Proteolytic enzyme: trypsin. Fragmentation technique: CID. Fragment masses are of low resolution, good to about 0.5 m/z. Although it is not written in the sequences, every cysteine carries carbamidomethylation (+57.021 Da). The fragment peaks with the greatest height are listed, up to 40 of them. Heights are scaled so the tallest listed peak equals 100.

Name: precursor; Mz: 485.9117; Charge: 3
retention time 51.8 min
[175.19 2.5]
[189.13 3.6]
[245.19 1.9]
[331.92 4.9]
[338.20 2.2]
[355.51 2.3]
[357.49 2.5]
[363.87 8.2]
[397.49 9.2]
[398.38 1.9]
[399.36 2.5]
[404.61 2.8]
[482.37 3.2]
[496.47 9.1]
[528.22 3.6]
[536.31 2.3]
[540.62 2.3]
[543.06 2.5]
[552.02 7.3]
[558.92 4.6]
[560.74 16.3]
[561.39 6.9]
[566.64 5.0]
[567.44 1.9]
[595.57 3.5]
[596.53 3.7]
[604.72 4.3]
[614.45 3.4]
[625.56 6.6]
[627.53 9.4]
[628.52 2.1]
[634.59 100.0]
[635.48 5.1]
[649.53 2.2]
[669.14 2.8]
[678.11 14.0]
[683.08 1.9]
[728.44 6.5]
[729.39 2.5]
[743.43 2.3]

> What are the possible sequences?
{"TSFETLQIHHDK": "high"}

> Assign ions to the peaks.
y4 (536.31), y5 (649.53), y8++ (496.47), y9++ (560.74), y10++ (634.59), y11++ (678.11), b2 (189.13)

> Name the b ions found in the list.
b2.

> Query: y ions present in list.
y4, y5, y8, y9, y10 and y11.

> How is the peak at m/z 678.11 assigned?
At m/z 678.11: y11++, corresponding to the last 11 residues (SFETLQIHHDK), charge 2+.

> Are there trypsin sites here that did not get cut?
No missed sites.